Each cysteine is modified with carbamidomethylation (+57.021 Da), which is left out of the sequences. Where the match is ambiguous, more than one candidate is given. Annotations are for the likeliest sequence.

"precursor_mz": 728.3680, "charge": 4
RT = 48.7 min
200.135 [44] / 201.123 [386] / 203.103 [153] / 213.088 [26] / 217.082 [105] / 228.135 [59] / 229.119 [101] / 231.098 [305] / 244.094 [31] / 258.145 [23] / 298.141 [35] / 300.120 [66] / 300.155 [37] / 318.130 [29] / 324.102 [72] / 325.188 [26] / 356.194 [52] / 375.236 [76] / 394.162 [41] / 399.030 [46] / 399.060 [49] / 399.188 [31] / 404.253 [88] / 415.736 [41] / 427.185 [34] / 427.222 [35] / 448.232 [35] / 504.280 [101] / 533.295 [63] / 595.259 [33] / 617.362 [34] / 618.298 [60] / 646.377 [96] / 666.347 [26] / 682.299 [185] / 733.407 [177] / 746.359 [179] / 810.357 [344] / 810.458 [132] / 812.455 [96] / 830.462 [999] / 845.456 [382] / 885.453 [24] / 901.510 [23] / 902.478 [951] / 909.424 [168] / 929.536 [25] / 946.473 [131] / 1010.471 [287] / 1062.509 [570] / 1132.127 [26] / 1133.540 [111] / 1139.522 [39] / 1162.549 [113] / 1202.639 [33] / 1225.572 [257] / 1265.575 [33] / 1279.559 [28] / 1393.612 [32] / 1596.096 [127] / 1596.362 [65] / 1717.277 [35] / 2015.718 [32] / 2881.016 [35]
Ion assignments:
- y(4), 404.253
- y(5), 533.295
- y(6), 646.377
- y(7), 733.407
- y(8), 830.462
- y(8)++, 415.736
- y(9), 929.536
- b(2), 228.135
- b(3), 356.194
- b(7), 810.458
- b(11), 1202.639
- b(17)+++, 618.298
- y(5)-H2O++, 258.145
- y(8)-H2O, 812.455
- int TDT-H2O, 300.120
- int LEG, 300.155
- int TDT, 318.130
- int PSLE, 427.222
Top candidate: NLQNAIRPTGHDMTDTSEVPSLEGSIK (probable)
Modified residues: none
Mass error: +8.2 ppm
Backbone bonds with an ion: 11 of 26
Protein match: PH domain-containing protein (G4VRK9)
Residues: 488-514
Taxon: Schistosoma mansoni
Probably mixed in: TEYCGPMIESLR, 2+, precursor 728.34. Ions: b(2) 231.098, y(3) 375.236, b(3) 394.162, y(4) 504.280, y(5) 617.362, y(7) 845.456, y(8) 902.478, y(9) 1062.509, y(10) 1225.572

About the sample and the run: Organism: Schistosoma mansoni. The sample: material: esophageal fragment; time: adult, 45 days after mouse infection. Protease: trypsin.